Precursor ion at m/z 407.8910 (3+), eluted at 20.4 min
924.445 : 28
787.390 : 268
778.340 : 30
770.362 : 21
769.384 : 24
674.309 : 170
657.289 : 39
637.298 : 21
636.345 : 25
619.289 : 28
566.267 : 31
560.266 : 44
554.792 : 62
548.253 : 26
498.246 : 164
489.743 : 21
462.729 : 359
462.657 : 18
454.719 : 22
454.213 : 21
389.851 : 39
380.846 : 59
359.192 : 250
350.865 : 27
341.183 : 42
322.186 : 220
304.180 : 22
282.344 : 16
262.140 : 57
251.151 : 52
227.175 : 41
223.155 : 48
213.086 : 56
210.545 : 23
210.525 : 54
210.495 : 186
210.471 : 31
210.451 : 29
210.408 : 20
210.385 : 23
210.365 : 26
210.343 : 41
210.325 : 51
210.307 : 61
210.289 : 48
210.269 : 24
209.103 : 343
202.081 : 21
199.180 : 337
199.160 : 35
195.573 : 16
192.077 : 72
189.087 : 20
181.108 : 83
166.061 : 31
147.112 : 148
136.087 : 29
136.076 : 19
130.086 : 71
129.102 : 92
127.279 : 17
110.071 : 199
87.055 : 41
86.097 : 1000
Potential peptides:
1. LIAHINSNPDK, 99%
Modified residues: none
Error: -0.1 ppm
Organism: Dictyostelium discoideum
Order not fixed by the main ion series: S7-N8
Assignments: imm(L/I) (86.097), imm(N) (87.055), imm(H) (110.071), y1-H2O (129.102), y1-NH3 (130.086), y1 (147.112), int(AH-CO) (181.108), a2 (199.180), int(NS) (202.081), int(AH) (209.103), int(PD) (213.086), int(HI-CO) (223.155), b2 (227.175), int(HI) (251.151), y2 (262.140), int(IAH) (322.186), y3-H2O (341.183), y3 (359.192), y8-NH3++ (454.213), y8-NH3++ 13C (454.719), y8++ (462.729), y9++ (498.246), y10++ (554.792), y5 (560.266), y6 (674.309), y7-H2O (769.384), y7-NH3 (770.362), y7 (787.390), y8 (924.445)

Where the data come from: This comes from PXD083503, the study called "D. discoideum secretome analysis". Taxon: Dictyostelium discoideum. Cells starved 6 h at 50 million cells/mL in phosphate buffer-sorbitol with CaCl2; supernatant cleared by successive centrifugations and 0.22 µm filtration; proteins identified by ESI-LC-MS/MS on a Q Exactive. Sample details: material: culture supernatant (secretome); treatment: starvation; time: 6 h; medium: phosphate buffer-sorbitol with 100 µM CaCl2. Protease used: trypsin. Recorded on Q Exactive.